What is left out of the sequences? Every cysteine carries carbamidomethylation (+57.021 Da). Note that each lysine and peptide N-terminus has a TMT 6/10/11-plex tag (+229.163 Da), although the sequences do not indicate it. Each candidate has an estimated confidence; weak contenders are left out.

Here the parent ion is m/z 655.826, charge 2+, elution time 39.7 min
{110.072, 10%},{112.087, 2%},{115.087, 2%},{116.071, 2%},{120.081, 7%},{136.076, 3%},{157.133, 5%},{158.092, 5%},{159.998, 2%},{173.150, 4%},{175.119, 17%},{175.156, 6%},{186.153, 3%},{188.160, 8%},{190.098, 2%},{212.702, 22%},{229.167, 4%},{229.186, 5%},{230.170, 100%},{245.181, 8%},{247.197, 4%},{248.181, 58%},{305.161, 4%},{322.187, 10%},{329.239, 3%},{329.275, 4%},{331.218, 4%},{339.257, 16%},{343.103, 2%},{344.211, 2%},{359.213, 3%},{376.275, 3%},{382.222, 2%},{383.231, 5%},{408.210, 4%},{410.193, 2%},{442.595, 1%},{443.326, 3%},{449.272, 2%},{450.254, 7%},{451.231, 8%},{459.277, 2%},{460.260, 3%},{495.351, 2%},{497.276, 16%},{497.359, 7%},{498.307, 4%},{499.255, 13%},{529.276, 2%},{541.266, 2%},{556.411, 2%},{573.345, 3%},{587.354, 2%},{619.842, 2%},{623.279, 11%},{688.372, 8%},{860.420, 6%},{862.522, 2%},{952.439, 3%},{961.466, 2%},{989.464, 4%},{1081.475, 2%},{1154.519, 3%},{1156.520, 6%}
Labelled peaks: 175.119 is y1, 322.187 is y2, 451.231 is y3, 623.279 is y5, 952.439 is y8, 359.213 is b1, 460.260 is b2, 573.345 is b3, 688.372 is b4, 860.420 is b6, 989.464 is b7, 158.092 is y1-NH3, 305.161 is y2-NH3, 331.218 is a1, 961.466 is a7, 112.087 is imm R-NH3, 120.081 is imm F, 230.170 is tag ion
Best match: ETIDGDEFR
Probability correct: 99%
Mods: only the fixed ones; Calculated mass: 1309.6353 Da; Matched intensity: 42%; Bonds covered: 7 of 8

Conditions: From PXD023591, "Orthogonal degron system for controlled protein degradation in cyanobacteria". Sample from Synechococcus elongatus PCC 7942 = FACHB-805. Proteins were cut into peptides with trypsin.